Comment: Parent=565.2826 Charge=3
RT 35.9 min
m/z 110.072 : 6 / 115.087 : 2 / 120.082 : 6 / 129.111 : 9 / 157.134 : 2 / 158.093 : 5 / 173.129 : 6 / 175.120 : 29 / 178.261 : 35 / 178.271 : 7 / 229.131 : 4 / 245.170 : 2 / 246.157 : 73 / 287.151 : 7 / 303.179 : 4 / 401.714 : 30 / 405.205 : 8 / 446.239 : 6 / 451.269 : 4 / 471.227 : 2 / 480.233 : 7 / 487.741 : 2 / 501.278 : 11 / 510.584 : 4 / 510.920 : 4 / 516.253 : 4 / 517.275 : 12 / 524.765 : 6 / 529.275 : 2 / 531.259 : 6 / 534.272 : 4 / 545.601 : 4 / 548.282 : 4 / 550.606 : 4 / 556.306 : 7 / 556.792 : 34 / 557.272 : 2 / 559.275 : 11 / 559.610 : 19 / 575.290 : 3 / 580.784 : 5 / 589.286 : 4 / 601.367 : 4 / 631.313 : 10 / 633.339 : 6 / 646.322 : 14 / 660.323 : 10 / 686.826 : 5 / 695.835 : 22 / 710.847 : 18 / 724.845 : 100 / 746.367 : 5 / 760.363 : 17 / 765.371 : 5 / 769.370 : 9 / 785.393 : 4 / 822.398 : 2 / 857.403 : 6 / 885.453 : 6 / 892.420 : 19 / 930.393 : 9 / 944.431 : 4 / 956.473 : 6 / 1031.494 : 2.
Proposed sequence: FRETVSGDREAAEAR - 99%
Modifications: none; Formula: C69H112N24O26; Error: +4.7 ppm; Explained intensity: 64%; Species: Rhizobium etli; Precursor neutral mass: 1692.826 Da
Ion assignments:
mz,ion
175.120,y1
246.157,y2
446.239,y4
517.275,y5
646.322,y6
401.714,y7(2+)
487.741,y9(2+)
531.259,y10(2+)
580.784,y11(2+)
631.313,y12(2+)
695.835,y13(2+)
534.272,b4
633.339,b5
892.420,b8
524.765,b9(2+)
589.286,b10(2+)
660.323,b12(2+)
724.845,b13(2+)
760.363,b14(2+)
158.093,y1-NH3
229.131,y2-NH3
785.393,y7-NH3
686.826,y13-H2O(2+)
765.371,y14-NH3(2+)
287.151,b2-NH3
1031.494,b9-NH3
559.275,prec-H2O(3+)
559.610,prec-NH3(3+)
120.082,F immonium

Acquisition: Biological source: Rhizobium etli CFN 42. Sample details: strain: CFN42; material: bacteroids from root nodules; setting: symbiosis with Phaseolus vulgaris; time: 18 days post-inoculation. Protein cleavage by trypsin. Instrument: LTQ (fragmentation by HCD).